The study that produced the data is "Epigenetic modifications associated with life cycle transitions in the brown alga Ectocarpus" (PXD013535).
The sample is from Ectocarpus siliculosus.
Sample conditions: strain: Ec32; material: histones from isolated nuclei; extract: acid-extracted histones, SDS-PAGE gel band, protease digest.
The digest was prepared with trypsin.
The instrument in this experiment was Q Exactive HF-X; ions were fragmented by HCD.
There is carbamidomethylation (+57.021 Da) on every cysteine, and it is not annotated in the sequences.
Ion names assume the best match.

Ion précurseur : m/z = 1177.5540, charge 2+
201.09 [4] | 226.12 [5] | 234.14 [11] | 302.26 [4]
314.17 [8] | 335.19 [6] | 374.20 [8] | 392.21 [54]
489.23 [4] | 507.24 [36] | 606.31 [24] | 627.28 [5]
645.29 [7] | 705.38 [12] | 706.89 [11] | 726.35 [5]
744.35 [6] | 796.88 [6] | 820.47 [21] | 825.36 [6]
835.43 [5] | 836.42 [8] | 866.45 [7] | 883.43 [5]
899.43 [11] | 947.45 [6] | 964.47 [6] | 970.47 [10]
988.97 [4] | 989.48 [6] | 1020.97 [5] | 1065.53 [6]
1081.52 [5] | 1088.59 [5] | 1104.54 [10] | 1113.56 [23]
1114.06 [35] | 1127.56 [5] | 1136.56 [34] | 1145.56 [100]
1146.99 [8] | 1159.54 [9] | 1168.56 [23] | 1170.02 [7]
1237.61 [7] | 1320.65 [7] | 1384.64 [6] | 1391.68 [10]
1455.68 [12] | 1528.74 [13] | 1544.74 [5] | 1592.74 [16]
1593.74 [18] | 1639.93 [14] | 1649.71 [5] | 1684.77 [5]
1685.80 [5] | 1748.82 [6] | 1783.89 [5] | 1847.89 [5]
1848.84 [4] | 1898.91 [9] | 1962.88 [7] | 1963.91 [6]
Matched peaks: 201.09: b2, 234.14: y2, 314.17: b3, 335.19: y3, 374.20: y4-H2O, 392.21: y4, 489.23: y5-H2O, 507.24: y5, 606.31: y6, 645.29: b12++, 705.38: y7, 744.35: b7-H2O, 796.88: y15++, 825.36: b15++, 835.43: b8-CH4SO, 836.42: y8, 899.43: b8, 947.45: y18++, 964.47: y9, 970.47: b9, 988.97: y19-CH4SO++, 989.48: y19-CH4SO++ isotope, 1020.97: y19++, 1065.53: y10, 1136.56: y11, 1168.56: precursor-H2O++, 1237.61: y12, 1320.65: y13-CH4SO, 1384.64: y13, 1391.68: y14-CH4SO, 1455.68: y14, 1528.74: y15-CH4SO, 1592.74: y15, 1593.74: y15 isotope, 1649.71: b15, 1748.82: b16, 1847.89: b17, 1962.88: b18
Suggested sequence: EALM[Oxidation]TTVHAM[Oxidation]TATQMVVDGTSK
Est. probability: 99%
Close rivals: none
Modified residues: oxidation on M4 and oxidation on M10
Chemical formula: C96H164N26O36S3
Monoisotopic mass: 2353.0964 Da
Mass error: -1.2 ppm
Matched intensity: 57%
Bond coverage: 17 of 21
Protein match: Glyceraldehyde-3-phosphate dehydrogenase (GAP, D7FSU9)
Location: 214-235
Organism: Ectocarpus siliculosus
Stretches of unproven order: E1-A2, T5-V7, S21-K22